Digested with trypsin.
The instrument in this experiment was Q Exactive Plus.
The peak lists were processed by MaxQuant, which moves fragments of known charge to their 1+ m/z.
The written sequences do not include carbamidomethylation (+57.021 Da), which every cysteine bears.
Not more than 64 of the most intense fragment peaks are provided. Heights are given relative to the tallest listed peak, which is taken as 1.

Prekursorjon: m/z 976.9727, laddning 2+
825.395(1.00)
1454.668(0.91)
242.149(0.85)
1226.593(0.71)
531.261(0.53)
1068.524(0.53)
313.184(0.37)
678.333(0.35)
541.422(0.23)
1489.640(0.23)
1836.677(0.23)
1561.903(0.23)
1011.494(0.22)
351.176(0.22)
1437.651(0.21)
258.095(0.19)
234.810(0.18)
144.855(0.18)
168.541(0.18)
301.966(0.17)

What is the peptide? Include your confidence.
IQAWNNGTGSVFFNGANR
Confidence: high, 99%
Not ruled out: none in contention

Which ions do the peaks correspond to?
531.261 = y_5 | 678.333 = y_6 | 825.395 = y_7 | 1011.494 = y_9 | 1068.524 = y_10 | 1226.593 = y_12 | 1454.668 = y_14 | 242.149 = b_2 | 313.184 = b_3 | 1437.651 = y_14-NH3

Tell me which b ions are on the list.
b2 and b3.